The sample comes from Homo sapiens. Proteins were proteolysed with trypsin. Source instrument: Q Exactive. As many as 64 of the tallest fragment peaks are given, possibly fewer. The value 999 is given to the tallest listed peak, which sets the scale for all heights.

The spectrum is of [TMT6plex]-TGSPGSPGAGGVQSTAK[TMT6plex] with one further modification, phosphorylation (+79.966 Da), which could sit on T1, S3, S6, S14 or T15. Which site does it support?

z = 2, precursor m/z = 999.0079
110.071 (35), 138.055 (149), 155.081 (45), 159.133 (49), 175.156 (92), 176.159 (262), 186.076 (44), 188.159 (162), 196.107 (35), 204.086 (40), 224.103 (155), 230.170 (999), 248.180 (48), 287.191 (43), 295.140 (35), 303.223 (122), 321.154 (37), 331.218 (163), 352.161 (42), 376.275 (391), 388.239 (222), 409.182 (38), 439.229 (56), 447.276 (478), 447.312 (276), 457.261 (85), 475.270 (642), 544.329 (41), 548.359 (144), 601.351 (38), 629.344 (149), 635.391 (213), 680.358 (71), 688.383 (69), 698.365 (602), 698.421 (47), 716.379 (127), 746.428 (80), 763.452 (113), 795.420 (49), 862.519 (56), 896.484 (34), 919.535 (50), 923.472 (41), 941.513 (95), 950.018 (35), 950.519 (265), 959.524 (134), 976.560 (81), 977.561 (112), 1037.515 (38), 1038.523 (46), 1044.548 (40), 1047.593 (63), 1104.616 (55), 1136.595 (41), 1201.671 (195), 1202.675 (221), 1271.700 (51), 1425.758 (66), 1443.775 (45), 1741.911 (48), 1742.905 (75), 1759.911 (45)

Localization to S6 is in line with b3 at 475.270 and b5 at 629.344; localization to S3 is not. b1 at 331.218, b2 at 388.239 and b3 at 475.270: consistent with S6, not with T1. Judged by y4 at 635.391, y5 at 763.452 and y11 at 1201.671, the fit is to S6 and not to S14. S6 bears the modification, and the peptide is [TMT6plex]-TGSPGS[Phospho]PGAGGVQSTAK[TMT6plex].

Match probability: 99%
Explained peaks:
- 230.170: cleaved tag
- 475.270: b3
- 698.365: b6-H3PO4
- 447.276: a3
- 376.275: y1
- 447.312: y2
- 388.239: b2
- 1202.675: y11 13C
- 635.391: y4
- 1201.671: y11
- 331.218: b1
- 629.344: b5
- 548.359: y3
- 303.223: a1
- 763.452: y5
- 457.261: b3-H2O
- 976.560: y8
- 746.428: y5-NH3
- 1047.593: y9
- 439.229: int(PGAGGV)
- 862.519: y6
- 1104.616: y10
- 919.535: y7
- 795.420: b7-H3PO4
- 1038.523: b11-H3PO4 13C
- 155.081: int(PG)
- 923.472: b9-H3PO4
- 1136.595: b12-H3PO4
- 1037.515: b11-H3PO4
- 601.351: a5
- 950.018: precursor-H3PO4(2+)